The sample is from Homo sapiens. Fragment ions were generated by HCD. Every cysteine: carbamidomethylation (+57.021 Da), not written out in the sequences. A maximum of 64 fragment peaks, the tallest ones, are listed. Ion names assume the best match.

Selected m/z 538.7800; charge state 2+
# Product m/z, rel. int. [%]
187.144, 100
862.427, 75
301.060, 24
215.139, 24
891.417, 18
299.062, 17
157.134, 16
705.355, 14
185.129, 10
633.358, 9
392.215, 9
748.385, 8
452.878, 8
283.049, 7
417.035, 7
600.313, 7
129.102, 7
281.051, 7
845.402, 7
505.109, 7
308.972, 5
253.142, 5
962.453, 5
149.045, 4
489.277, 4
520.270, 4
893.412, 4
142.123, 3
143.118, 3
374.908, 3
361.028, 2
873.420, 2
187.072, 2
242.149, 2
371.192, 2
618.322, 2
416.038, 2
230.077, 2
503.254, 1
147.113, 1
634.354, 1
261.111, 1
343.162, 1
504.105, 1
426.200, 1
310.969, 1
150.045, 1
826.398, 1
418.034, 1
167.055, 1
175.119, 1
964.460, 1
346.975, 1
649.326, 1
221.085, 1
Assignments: 147.113 y1 +K, 392.215 y4 +GST, 520.270 y5 +Q, 633.358 y6 +L, 748.385 y7 +D, 862.427 y8 +N, 215.139 b2 +TI, 129.102 y1-18, 845.402 y8-17, 426.200 b4-18, 187.144 a2, 230.077 internal ND, 242.149 internal LQ, 343.162 internal IND
Best candidate: TINDLQGSTK
Reliability: high, 90%
Not ruled out: -
Modifications: none; Chemical formula: C44H77N13O18; Error: -5.1 ppm; Cleavages seen: 6 of 9; Taxon: Homo sapiens